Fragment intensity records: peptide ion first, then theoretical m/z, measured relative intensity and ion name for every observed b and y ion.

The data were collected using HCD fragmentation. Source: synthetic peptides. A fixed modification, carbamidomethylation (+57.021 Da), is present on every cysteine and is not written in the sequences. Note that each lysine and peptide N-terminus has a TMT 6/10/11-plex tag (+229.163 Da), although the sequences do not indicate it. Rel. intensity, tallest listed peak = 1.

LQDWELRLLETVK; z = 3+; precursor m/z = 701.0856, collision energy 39
343.254	0.21 b1
376.276	0.35 y1
471.313	0.11 b2
475.344	0.16 y2
544.355	0.03 y7++
576.392	0.27 y3
585.827	0.23 b7++
586.340	0.90 b3
600.898	1.00 y8++
642.369	0.04 b8++
665.419	0.02 y9++
698.911	0.04 b9++
705.434	0.25 y4
758.458	0.84 y10++
763.432	0.13 b10++
772.419	0.14 b4
813.956	0.05 b11++
815.972	0.07 y11++
818.518	0.15 y5
863.490	0.03 b12++
880.001	0.16 y12++
901.462	0.41 b5
931.603	0.12 y6
1014.546	0.04 b6

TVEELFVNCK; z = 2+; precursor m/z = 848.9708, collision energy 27
331.218	0.83 b1
376.276	0.60 y1
430.286	0.72 b2
536.306	0.63 y2
559.329	0.77 b3
650.349	1.00 y3
688.371	0.76 b4
749.418	0.57 y4
801.456	0.87 b5
896.486	0.77 y5
948.524	0.55 b6
1009.570	0.35 y6
1047.592	0.39 b7
1138.613	0.24 y7
1161.635	0.11 b8
1267.655	0.19 y8
1366.724	0.16 y9

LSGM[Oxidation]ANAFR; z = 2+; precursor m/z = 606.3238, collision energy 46
175.119	1.00 y1
322.187	0.13 y2
343.254	0.39 b1
393.224	0.12 y3
430.286	0.19 b2
487.308	0.50 b3
507.267	0.13 y4
578.305	0.42 y5
634.343	0.13 b4
705.380	0.04 b5
819.423	0.02 b6

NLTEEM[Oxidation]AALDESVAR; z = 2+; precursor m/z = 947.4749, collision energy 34
175.119	0.36 y1
246.156	0.07 y2
344.213	0.65 b1
345.224	0.08 y3
432.257	0.32 y4
457.297	0.42 b2
558.345	0.28 b3
561.299	1.00 y5
676.326	0.09 y6
687.387	0.28 b4
789.410	0.11 y7
816.430	0.34 b5
860.447	0.13 y8
931.484	0.17 y9
963.465	0.05 b6
1034.503	0.04 b7
1078.520	0.04 y10
1105.540	0.04 b8
1207.562	0.03 y11
1218.624	0.03 b9
1333.651	0.04 b10
1437.653	0.03 y13
1550.737	0.01 y14

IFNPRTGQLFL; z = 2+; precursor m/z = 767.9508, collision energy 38
132.102	0.05 y1
279.170	0.42 y2
343.254	1.00 b1
392.254	0.02 y3
429.263	0.17 b5++
479.787	0.03 b6++
490.323	0.42 b2
508.298	0.12 b7++
572.327	0.47 b8++
604.366	0.86 b3
628.869	0.44 b9++
701.418	0.03 b4
702.404	0.42 b10++
834.483	0.02 y7
931.536	0.41 y8
1015.589	0.05 b7
1045.579	0.20 y9
1143.647	0.06 b8
1192.647	0.73 y10
1256.731	0.05 b9

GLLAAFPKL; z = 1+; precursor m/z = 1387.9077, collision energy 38
287.192	0.15 b1
400.276	0.38 b2
489.360	0.08 y2
513.360	0.52 b3
584.397	0.97 b4
586.413	1.00 y3
655.434	0.93 b5
733.481	0.26 y4
802.502	0.28 b6
804.518	0.10 y5
875.555	0.06 y6
988.639	0.02 y7
1256.813	0.04 b8

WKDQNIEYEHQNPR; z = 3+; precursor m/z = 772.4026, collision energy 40
175.119	0.38 y1
272.172	0.36 y2
326.170	0.07 y5++
386.215	0.15 y3
387.257	0.10 b2++
416.250	0.18 b1
444.771	1.00 b3++
508.800	0.25 b4++
514.273	0.17 y4
565.822	0.74 b5++
622.364	0.21 b6++
651.332	0.59 y5
686.885	0.50 b7++
768.417	0.18 b8++
773.507	0.04 b2
780.375	0.19 y6
832.938	0.24 b9++
888.534	0.15 b3
901.467	0.04 b10++
943.438	0.43 y7
950.479	0.05 y13++
1071.044	0.10 b13++
1072.481	0.35 y8
1130.636	0.10 b5
1185.565	0.19 y9
1299.608	0.10 y10
1427.666	0.20 y11
1542.693	0.08 y12

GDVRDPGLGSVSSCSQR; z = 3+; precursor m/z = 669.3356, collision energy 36
175.119	0.49 y1
287.192	0.04 b1
303.178	0.05 y2
329.198	0.09 b4++
386.711	0.84 b5++
390.210	0.04 y3
402.219	0.76 b2
463.748	0.05 b7++
501.287	0.06 b3
520.290	0.05 b8++
550.240	0.04 y4
592.317	0.10 b10++
617.796	0.05 y12++
637.272	0.03 y5
641.851	0.11 b11++
685.367	0.14 b12++
724.304	0.27 y6
728.883	0.10 b13++
772.415	0.06 b5
802.894	1.00 y15++
808.899	0.10 b14++
823.373	0.11 y7
852.415	0.09 b15++
916.444	0.15 b16++
967.426	0.32 y9
1080.510	0.08 y10
1137.532	0.07 y11
1183.627	0.05 b10
1234.584	0.70 y12

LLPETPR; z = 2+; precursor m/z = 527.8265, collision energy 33
175.119	0.33 y1
272.172	0.24 y2
343.254	0.66 b1
373.219	0.95 y3
456.338	1.00 b2
599.315	0.68 y5
682.434	0.95 b4
712.399	0.53 y6
783.481	0.61 b5

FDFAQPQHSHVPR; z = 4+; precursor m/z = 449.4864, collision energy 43
175.119	0.14 y1
254.653	0.01 y4++
272.172	0.29 y2
298.169	0.02 y5++
366.699	0.05 y6++
371.240	0.09 y3
377.239	0.11 b1
479.254	0.03 y8++
492.266	1.00 b2
508.299	0.12 y4
595.331	0.23 y5
639.334	0.33 b3
710.371	0.07 b4
732.390	0.15 y6
860.449	0.04 y7

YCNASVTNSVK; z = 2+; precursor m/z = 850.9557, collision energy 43
376.276	1.00 y1
393.234	0.56 b1
475.344	0.40 y2
553.264	0.39 b2
562.376	0.28 y3
667.307	0.66 b3
676.419	0.24 y4
738.344	0.37 b4
777.467	0.29 y5
825.376	0.72 b5
924.445	0.23 b6
1025.492	0.14 b7
1308.678	0.11 y10

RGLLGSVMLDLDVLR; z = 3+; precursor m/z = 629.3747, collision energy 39
175.119	0.74 y1
193.639	0.04 b1++
222.150	0.09 b2++
278.692	0.06 b3++
288.203	0.13 y2
335.234	0.08 b4++
363.745	0.19 b5++
386.271	0.07 b1
387.271	1.00 y3
407.261	0.88 b6++
443.293	0.32 b2
456.795	0.62 b7++
502.298	0.27 y4
522.315	0.47 b8++
556.377	0.05 b3
578.857	0.11 b9++
615.382	0.82 y5
636.371	0.66 b10++
669.461	0.04 b4
692.913	0.04 b11++
726.482	0.09 b5
730.409	0.72 y6
750.426	0.40 b12++
750.926	0.27 y14++
799.961	0.02 b13++
813.514	0.36 b6
843.493	0.55 y7
856.503	0.01 b14++
912.583	0.24 b7
974.534	0.41 y8
1043.623	0.12 b8
1073.602	0.05 y9
1160.634	0.02 y10
1217.656	0.05 y11
1271.734	0.05 b10
1330.740	0.01 y12
1499.845	0.03 b12
1500.845	0.03 y14

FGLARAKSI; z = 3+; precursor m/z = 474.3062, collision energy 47
132.102	0.08 y1
219.134	0.07 y2
377.239	0.34 b1
387.745	0.10 b5++
402.269	0.03 y5++
423.263	0.02 b6++
434.260	1.00 b2
437.787	0.02 y6++
522.840	0.08 y8++
547.344	0.68 b3
618.381	0.22 b4
645.408	0.01 b8++
647.429	0.18 y4
774.482	0.02 b5
803.530	0.01 y5
845.519	0.10 b6

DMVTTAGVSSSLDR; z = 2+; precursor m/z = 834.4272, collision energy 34
175.119	1.00 y1
345.197	0.74 b1
476.238	0.58 b2
575.306	0.53 b3
664.326	0.07 y6
676.354	0.23 b4
777.401	0.14 b5
820.416	0.25 y8
848.439	0.23 b6
891.453	0.13 y9
905.460	0.34 b7
992.501	0.23 y10
1004.528	0.16 b8
1093.548	0.39 y11
1192.617	0.10 y12
1323.657	0.22 y13
1493.735	0.16 b13